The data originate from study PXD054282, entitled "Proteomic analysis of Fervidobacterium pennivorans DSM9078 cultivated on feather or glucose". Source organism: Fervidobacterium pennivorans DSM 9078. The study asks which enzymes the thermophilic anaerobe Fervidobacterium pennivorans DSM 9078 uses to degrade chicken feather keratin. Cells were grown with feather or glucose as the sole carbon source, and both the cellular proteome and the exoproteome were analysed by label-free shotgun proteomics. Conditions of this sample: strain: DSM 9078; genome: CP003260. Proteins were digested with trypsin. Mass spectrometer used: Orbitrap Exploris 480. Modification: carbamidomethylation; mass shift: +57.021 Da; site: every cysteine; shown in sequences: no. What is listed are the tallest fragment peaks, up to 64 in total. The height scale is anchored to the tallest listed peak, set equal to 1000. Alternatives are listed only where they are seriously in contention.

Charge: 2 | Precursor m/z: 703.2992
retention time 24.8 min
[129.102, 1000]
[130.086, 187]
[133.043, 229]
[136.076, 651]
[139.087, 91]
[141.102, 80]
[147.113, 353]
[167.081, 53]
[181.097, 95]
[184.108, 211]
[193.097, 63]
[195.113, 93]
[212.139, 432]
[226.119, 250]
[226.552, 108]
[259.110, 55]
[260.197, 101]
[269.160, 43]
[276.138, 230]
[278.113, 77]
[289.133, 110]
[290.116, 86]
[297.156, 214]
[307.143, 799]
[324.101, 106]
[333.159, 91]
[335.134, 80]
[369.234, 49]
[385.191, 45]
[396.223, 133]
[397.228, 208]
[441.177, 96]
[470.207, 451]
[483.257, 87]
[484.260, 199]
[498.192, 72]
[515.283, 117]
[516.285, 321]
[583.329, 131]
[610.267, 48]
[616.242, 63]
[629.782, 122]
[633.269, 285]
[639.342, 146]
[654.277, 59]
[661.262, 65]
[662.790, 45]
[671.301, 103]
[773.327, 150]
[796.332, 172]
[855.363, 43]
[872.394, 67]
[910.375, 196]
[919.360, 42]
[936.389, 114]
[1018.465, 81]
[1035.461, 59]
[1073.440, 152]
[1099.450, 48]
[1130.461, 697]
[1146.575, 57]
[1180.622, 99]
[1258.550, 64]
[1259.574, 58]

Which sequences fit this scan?
M(ox)KGYNYYYCK
Conf.: 0.99

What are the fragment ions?
129.102: y1-H2O+
130.086: y1-NH3+
133.043: immonium C(cam)
136.076: immonium Y
147.113: y1+
212.139: b2-CH4SO+
259.110: b2-NH3+
269.160: b3-CH4SO+
276.138: b2+
278.113: int YN
289.133: y2-H2O+
290.116: y2-NH3+
307.143: y2+
324.101: int YC
333.159: b3+
335.134: int GYN
441.177: int YNY
470.207: y3+
610.267: b5+
616.242: y4-NH3+
629.782: y9++
633.269: y4+
671.301: precursor-CH4SO++
773.327: b6+
796.332: y5+
872.394: b7-CH4SO+
910.375: y6+
919.360: b7-NH3+
936.389: b7+
1035.461: b8-CH4SO+
1073.440: y7+
1099.450: b8+
1130.461: y8+
1258.550: y9+